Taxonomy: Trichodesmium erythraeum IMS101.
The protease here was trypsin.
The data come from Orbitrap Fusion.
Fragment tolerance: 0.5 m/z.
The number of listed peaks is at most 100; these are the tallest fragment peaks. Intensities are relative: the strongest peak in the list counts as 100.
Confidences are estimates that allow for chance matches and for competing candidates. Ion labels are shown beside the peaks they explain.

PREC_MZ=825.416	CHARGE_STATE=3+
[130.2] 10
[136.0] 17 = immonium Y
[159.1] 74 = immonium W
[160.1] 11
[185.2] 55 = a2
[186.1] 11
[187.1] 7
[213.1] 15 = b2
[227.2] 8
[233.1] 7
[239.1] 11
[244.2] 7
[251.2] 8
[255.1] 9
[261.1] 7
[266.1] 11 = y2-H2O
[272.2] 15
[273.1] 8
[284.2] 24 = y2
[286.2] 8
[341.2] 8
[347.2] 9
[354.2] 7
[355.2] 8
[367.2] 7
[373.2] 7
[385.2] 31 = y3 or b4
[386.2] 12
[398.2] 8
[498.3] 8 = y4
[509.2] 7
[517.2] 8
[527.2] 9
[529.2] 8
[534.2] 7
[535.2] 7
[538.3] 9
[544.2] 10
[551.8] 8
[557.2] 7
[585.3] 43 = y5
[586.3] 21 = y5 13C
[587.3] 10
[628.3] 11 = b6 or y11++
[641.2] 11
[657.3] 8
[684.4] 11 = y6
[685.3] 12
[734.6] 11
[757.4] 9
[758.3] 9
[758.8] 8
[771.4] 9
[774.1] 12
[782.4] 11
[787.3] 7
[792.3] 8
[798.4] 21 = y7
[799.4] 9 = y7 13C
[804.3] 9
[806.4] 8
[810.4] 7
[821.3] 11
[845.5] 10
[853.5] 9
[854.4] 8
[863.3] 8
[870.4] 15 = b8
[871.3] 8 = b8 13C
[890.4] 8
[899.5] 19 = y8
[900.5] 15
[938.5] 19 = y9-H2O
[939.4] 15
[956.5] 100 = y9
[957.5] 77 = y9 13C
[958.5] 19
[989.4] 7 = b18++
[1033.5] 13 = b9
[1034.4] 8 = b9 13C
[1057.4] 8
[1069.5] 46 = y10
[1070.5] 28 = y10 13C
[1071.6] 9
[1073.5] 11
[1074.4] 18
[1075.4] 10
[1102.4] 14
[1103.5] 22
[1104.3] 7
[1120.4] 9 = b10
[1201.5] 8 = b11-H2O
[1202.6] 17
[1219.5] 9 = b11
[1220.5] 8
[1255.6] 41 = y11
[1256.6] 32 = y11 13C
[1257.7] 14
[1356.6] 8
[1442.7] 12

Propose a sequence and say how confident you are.
VIGDDQQNYSVWIGTNVSITHK [very high]

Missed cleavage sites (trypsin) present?
There are none.